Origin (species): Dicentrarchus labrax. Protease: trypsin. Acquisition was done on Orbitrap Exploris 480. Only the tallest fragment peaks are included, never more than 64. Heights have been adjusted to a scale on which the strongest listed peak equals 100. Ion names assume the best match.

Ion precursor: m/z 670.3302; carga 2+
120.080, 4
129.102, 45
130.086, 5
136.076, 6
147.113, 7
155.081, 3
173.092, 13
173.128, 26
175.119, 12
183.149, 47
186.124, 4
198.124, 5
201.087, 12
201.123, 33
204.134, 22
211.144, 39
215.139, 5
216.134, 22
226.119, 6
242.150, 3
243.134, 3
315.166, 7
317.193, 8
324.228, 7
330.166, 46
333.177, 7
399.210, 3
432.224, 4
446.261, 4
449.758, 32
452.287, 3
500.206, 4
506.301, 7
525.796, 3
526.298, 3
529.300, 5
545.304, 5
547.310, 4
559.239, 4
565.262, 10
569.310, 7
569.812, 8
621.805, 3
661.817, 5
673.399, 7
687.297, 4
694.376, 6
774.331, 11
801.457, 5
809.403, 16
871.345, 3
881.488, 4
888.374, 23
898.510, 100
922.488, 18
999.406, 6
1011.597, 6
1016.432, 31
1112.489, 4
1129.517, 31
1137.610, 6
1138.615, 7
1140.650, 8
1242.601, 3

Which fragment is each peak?
y1 +R = 175.119 | y3 +SH = 399.210 | y4 +C[Carbamidomethyl] = 559.239 | y5 +Q = 687.297 | y6 +S = 774.331 | y7 +N = 888.374 | y8 +Q = 1016.432 | y9 +I = 1129.517 | y9^2 = 565.262 | y10 +I = 1242.601 | y10^2 = 621.805 | b2 +PI = 211.144 | b3 +I = 324.228 | b4 +Q = 452.287 | y7-NH3 = 871.345 | y8-NH3 = 999.406 | y8-NH3^2 = 500.206 | y9-NH3 = 1112.489 | a2 = 183.149 | prec-NH3^2 = 661.817

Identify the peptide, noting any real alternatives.
PIIQNSQC[Carbamidomethyl]SHR
P(correct): 99%
Competing matches: none

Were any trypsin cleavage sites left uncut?
Zero missed sites.

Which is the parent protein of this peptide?
Coagulation factor VIIi (A0A8C4HB75), residues 371 to 381 (not unique: other genes encoding it, 7).

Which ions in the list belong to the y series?
y1, y3, y4, y5, y6, y7, y8, y9 and y10.

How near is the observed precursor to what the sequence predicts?
Since the calculated m/z is 670.3304, the error works out to -0.3 ppm.